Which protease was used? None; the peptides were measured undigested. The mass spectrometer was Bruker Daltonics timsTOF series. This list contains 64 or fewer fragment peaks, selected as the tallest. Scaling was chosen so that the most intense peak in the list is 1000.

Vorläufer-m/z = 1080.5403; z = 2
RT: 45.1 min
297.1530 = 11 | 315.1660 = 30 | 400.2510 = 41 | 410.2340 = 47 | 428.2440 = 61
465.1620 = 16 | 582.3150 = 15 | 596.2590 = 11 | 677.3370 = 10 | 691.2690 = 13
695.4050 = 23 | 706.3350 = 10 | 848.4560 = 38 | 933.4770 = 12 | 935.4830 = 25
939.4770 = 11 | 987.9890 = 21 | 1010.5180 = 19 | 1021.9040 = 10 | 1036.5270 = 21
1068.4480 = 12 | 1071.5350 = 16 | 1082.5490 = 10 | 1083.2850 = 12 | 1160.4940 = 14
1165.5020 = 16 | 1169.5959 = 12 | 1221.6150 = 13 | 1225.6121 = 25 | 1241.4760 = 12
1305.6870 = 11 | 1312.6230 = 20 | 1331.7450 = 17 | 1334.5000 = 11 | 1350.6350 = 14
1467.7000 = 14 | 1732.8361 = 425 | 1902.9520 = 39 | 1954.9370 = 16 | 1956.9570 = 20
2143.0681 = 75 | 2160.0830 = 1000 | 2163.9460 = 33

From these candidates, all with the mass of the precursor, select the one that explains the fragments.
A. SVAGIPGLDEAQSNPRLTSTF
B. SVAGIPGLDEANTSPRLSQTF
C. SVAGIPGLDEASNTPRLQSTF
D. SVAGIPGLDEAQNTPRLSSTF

SVAGIPGLDEANTSPRLSQTF, labeled B. In terms of matched b and y ions, the counts are 12 for A, 15 for B, 12 for C and 10 for D.

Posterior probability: 99%
Annotation: y7 (848.4560) | y8 (935.4830) | y9 (1036.5270) | y11 (1221.6150) | y12 (1350.6350) | y16 (1732.8361) | y18 (1902.9520) | b4 (315.1660) | b5 (428.2440) | b7 (582.3150) | b8 (695.4050) | b10 (939.4770) | b11 (1010.5180) | b13 (1225.6121) | b14 (1312.6230) | y19-NH3 (1956.9570) | b4-H2O (297.1530) | b5-H2O (410.2340) | a5 (400.2510) | prec-H2O^2 (1071.5350) | prec (2160.0830)